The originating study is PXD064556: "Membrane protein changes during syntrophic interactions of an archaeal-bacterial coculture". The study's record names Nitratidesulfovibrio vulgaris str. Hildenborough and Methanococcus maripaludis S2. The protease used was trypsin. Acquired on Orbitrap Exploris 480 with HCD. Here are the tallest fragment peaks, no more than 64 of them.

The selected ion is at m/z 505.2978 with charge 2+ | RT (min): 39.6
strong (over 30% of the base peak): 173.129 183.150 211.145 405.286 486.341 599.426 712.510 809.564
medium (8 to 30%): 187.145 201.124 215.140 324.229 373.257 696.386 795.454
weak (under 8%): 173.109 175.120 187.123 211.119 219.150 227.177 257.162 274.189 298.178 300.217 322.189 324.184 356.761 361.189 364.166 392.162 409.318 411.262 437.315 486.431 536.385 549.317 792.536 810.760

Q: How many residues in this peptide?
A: 8 residues.

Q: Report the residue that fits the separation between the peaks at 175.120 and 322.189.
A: The separation is 147.069, consistent with phenylalanine (F) at residue mass 147.068.

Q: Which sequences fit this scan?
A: {"TLVFNIFR": "very strong"}

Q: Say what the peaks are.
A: 795.454 is y(6), 187.145 is a(2), 696.386 is y(5), 215.140 is b(2), 175.120 is y(1), 549.317 is y(4), 322.189 is y(2)
Likely also present: SLPLLLVVR, 2+, precursor 505.35. Ions: 201.124 is b(2), 274.189 is y(2), 298.178 is b(3), 373.257 is y(3), 411.262 is b(4), 486.341 is y(4), 599.426 is y(5), 712.510 is y(6), 809.564 is y(7)